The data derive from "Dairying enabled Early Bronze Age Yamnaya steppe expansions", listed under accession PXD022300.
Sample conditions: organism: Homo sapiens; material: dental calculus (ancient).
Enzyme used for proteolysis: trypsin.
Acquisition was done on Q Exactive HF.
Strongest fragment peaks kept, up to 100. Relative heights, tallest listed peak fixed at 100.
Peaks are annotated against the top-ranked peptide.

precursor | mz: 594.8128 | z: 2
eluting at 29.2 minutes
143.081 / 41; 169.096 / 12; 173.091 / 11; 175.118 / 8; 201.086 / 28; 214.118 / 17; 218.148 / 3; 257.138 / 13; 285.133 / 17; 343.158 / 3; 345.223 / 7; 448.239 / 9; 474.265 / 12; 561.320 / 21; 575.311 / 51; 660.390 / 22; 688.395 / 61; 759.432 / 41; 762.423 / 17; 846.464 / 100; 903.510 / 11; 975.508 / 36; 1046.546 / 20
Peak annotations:
  175.118 y1
  345.223 y3
  474.265 y4
  575.311 y5
  688.395 y6
  759.432 y7
  846.464 y8
  975.508 y9
  1046.546 y10
  143.081 b2
  214.118 b3
  343.158 b4
  173.091 int(AE-CO)
  201.086 int(AE)
Call: AAAESALTEAVR (prob. 99%)
Modified residues: none
Molecular formula: C49H85N15O19
Calculated mass: 1187.6146 Da
Explained intensity: 78%
Cleavages seen: 9 of 11
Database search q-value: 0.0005
Precursor neutral mass: 1187.611 Da
Order not shown by the fragments: A10-V11